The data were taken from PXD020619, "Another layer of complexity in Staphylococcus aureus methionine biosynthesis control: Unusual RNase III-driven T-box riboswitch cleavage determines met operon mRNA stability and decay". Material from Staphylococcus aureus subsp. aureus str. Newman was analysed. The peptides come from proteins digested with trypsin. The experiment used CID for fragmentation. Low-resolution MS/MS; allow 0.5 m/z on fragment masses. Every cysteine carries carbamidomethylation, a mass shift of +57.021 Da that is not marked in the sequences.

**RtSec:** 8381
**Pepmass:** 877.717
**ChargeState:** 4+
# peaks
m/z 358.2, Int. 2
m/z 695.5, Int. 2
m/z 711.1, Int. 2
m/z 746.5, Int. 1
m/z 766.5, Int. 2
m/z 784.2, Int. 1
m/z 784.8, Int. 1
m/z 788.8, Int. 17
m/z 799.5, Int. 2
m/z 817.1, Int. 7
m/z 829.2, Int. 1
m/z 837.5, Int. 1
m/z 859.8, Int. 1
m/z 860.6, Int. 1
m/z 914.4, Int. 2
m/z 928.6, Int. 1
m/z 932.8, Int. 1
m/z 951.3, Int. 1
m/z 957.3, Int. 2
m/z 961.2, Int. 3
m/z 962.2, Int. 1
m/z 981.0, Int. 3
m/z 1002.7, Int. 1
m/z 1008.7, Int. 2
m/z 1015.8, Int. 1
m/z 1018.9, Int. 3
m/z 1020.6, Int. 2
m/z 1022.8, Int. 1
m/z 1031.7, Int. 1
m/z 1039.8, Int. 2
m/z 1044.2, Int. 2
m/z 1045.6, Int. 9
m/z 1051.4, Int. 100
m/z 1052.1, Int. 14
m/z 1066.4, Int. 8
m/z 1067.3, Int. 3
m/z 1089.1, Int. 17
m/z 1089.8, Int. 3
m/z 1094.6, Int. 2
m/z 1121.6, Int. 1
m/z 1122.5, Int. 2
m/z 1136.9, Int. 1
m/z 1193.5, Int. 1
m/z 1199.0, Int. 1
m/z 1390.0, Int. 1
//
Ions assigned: y6 (695.5); y19²⁺ (961.2); y21²⁺ (1066.4); y29³⁺ (1018.9); y30³⁺ (1051.4)
Best match: [Delta:H(2)C(2)]-FALPNAEVMIHQPLGGAQGQATEIEIAANHILK - 0.35
Observed mass: 3506.839 Da